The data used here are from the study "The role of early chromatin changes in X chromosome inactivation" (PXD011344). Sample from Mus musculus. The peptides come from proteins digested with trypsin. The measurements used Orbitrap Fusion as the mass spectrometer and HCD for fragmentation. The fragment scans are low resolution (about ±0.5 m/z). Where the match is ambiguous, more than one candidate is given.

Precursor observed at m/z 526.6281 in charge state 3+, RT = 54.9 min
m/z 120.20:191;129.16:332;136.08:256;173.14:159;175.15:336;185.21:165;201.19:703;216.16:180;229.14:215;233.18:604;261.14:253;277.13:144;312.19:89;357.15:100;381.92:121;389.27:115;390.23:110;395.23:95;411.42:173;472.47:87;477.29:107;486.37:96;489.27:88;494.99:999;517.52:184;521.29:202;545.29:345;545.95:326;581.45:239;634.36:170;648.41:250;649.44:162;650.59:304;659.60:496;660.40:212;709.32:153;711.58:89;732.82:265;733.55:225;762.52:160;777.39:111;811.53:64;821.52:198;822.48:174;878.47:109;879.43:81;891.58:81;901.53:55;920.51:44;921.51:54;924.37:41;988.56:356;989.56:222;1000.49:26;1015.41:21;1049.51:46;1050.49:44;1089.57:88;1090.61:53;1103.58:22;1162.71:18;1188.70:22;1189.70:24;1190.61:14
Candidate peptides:
* LFEVTPEKIQFAR (0.99)
Molecular formula: C74H116N18O20
Theoretical neutral mass: 1576.8613 Da
Error: +0.7 ppm
Share of listed intensity explained: 49%
Bonds covered: 10 of 12
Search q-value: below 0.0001
Species: Mus musculus
Measured neutral mass: 1576.862 Da
Fragment annotation:
120.20	imm F
175.15	y1
229.14	y2-NH3
233.18	a2
261.14	b2
381.92	y6++
489.27	b4
494.99	y8++
521.29	y4
545.29	y9++
634.36	y5
650.59	y11-H2O++
659.60	y11++
732.82	y12++
762.52	y6
891.58	y7
988.56	y8
989.56	y8 isotope
1089.57	y9
1090.61	y9 isotope
1188.70	y10